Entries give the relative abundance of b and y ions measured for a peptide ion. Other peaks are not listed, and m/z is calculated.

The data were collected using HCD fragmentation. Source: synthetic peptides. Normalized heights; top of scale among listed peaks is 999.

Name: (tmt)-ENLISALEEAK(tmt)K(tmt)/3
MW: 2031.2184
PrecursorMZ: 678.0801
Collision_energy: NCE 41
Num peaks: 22
359.213 623 b1
376.276 999 y1
402.789 235 y3++
467.310 129 y4++
473.256 752 b2
531.832 118 y5++
586.340 976 b3
588.374 106 y6++
623.892 270 y7++
667.408 400 y8++
699.424 517 b4
723.950 165 y9++
786.456 364 b5
804.571 294 y3
857.493 153 b6
933.613 317 y4
970.577 118 b7
1062.656 165 y5
1099.620 82 b8
1175.740 141 y6
1246.777 94 y7
1333.809 447 y8

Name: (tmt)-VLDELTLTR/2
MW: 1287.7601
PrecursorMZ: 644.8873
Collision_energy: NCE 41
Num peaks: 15
175.119 849 y1
276.167 130 y2
329.239 519 b1
389.251 90 y3
442.323 190 b2
490.298 100 y4
557.350 839 b3
603.382 320 y5
686.392 999 b4
732.425 709 y6
799.476 470 b5
847.452 170 y7
900.524 320 b6
960.536 370 y8
1013.608 40 b7

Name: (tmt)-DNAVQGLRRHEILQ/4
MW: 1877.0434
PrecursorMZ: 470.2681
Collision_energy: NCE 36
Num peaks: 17
147.076 240 y1
260.160 50 y2
345.197 160 b1
450.265 30 y11+++
459.240 420 b2
459.595 140 b10+++
502.287 280 y4
502.609 999 b11+++
530.277 669 b3
540.304 430 b12+++
561.331 140 y9++
577.999 230 b13+++
620.360 60 b9++
625.360 470 y10++
629.346 70 b4
674.894 60 y11++
753.410 20 b11++

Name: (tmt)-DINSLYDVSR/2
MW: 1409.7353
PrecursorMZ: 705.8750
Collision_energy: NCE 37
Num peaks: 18
175.119 539 y1
262.151 110 y2
345.197 619 b1
361.219 999 y3
458.281 180 b2
476.246 70 y4
572.324 240 b3
639.310 70 y5
659.356 539 b4
752.394 70 y6
772.440 380 b5
839.426 110 y7
935.504 120 b6
953.469 200 y8
1050.531 779 b7
1066.553 420 y9
1149.599 70 b8
1236.631 160 b9

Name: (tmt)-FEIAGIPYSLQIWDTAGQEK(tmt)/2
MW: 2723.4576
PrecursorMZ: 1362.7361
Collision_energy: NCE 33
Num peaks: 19
376.276 110 y1
377.239 80 b1
505.318 50 y2
506.281 250 b2
619.365 200 b3
633.377 40 y3
690.398 440 y4
747.424 779 b5
761.435 90 y5
860.508 999 b6
862.483 330 y6
977.510 150 y7
1163.589 210 y8
1207.656 30 b9
1276.673 60 y9
1320.740 30 b10
1404.732 70 y10
1448.799 70 b11
1864.964 140 y14

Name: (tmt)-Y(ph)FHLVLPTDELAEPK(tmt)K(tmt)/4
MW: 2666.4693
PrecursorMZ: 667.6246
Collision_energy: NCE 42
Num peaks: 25
367.270 10 y2++
376.276 140 y1
379.167 999 b3++
415.797 240 y3++
435.709 260 b4++
473.200 80 b1
480.318 70 y4++
485.243 90 b5++
515.837 110 y5++
541.786 20 b6++
572.379 90 y6++
620.268 90 b2
636.900 100 y7++
694.414 90 y8++
744.937 90 y9++
757.327 340 b3
793.464 190 y10++
830.586 170 y3
850.006 10 y11++
870.411 80 b4
959.629 40 y4
969.480 60 b5
1030.666 60 y5
1082.564 20 b6
1143.750 20 y6

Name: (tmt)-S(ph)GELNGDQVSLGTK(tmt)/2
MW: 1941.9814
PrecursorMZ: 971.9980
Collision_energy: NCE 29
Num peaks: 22
376.276 849 y1
397.169 599 b1
454.190 40 b2
477.323 310 y2
534.345 999 y3
583.233 370 b3
647.429 440 y4
696.317 270 b4
734.461 989 y5
810.360 260 b5
833.529 270 y6
867.381 90 b6
961.588 919 y7
982.408 509 b7
1076.615 80 y8
1110.467 80 b8
1133.636 310 y9
1209.535 130 b9
1247.679 280 y10
1360.763 210 y11
1409.651 20 b11
1546.827 180 y13

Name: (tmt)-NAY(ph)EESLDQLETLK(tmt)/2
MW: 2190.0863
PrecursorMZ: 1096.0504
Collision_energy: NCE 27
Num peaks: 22
344.213 310 b1
376.276 999 y1
415.250 170 b2
489.360 210 y2
590.407 470 y3
658.280 170 b3
719.450 250 y4
787.323 150 b4
832.534 210 y5
916.365 290 b5
960.593 819 y6
1003.397 130 b6
1075.620 330 y7
1116.481 210 b7
1188.704 130 y8
1231.508 669 b8
1275.736 210 y9
1359.567 140 b9
1404.778 80 y10
1472.651 130 b10
1601.693 180 b11
1815.825 80 b13

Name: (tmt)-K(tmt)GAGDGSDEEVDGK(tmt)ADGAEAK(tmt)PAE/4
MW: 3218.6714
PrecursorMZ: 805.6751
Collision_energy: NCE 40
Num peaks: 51
148.060 10 y1
219.098 60 y2
294.218 40 b1++
316.150 270 y3
322.728 50 b2++
358.247 80 b3++
386.758 40 b4++
444.271 999 b5++
472.782 70 b6++
516.298 70 b7++
573.811 599 b8++
587.428 70 b1
638.333 220 b9++
673.408 140 y4
678.363 80 b14+++
702.042 40 b15+++
702.854 330 b10++
715.487 20 b3
740.385 270 b16+++
744.445 120 y5
752.388 70 b11++
759.392 40 b17+++
772.938 20 y11++
783.071 40 b18+++
801.449 490 y12++
809.902 260 b12++
826.085 60 b19+++
838.412 30 b13++
849.764 30 b20+++
858.962 70 y13++
873.488 70 y6
887.535 130 b5
908.496 50 y14++
944.525 50 y7
968.850 20 b21+++
973.018 10 y15++
1001.547 200 y8
1037.539 50 y16++
1110.073 50 b16++
1116.573 50 y9
1138.568 10 y18++
1146.615 40 b8
1167.079 40 y19++
1174.103 10 b18++
1187.611 50 y10
1224.593 10 y20++
1238.624 20 b19++
1274.143 20 b20++
1275.658 10 b9
1404.701 20 b10
1618.796 10 b12

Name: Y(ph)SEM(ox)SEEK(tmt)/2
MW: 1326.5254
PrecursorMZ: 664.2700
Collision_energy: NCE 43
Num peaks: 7
331.069 500 b2
376.276 999 y1
460.112 110 b3
505.318 969 y2
634.361 490 y3
721.393 939 y4
868.428 60 y5

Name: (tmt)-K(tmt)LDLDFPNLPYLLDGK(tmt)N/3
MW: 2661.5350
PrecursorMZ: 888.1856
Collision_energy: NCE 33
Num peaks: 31
408.273 200 b3++
464.815 20 b4++
490.319 30 y2
522.329 679 b5++
547.340 290 y3
574.829 160 y8++
587.428 20 b1
595.863 410 b6++
631.371 30 y9++
644.389 150 b7++
662.367 250 y4
700.512 10 b2
701.411 999 b8++
736.919 40 y11++
757.953 569 b9++
775.451 250 y5
806.479 40 b10++
815.539 50 b3
888.011 70 b11++
888.535 310 y6
928.623 20 b4
944.553 30 b12++
1043.650 150 b5
1051.599 70 y7
1148.651 430 y8
1190.719 140 b6
1261.735 20 y9
1375.778 10 y10
1401.814 50 b8
1472.831 20 y11
1514.898 50 b9

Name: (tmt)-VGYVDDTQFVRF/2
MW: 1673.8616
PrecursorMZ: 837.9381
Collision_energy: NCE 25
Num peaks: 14
166.086 90 y1
329.239 440 b1
386.260 150 b2
549.323 180 b3
648.392 120 b4
763.419 579 b5
797.430 999 y6
878.446 929 b6
912.457 420 y7
979.493 130 b7
1027.484 130 y8
1107.552 190 b8
1126.553 110 y9
1346.638 230 y11

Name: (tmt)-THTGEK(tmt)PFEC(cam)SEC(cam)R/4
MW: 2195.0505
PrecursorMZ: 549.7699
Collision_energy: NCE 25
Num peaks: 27
175.119 10 y1
234.642 20 b2++
285.166 30 b3++
313.677 10 b4++
335.150 20 y2
371.554 130 b6+++
378.198 20 b5++
403.905 20 b7+++
452.927 40 b8+++
468.277 50 b2
495.942 70 b9+++
542.713 110 y8++
549.285 999 b10+++
551.224 40 y4
556.827 140 b6++
576.934 40 y12+++
621.310 20 b12+++
678.887 10 b8++
711.255 60 y5
721.342 30 y9++
743.409 20 b9++
785.863 20 y10++
814.374 60 y11++
840.297 30 y6
864.898 20 y12++
987.366 20 y7
1084.419 50 y8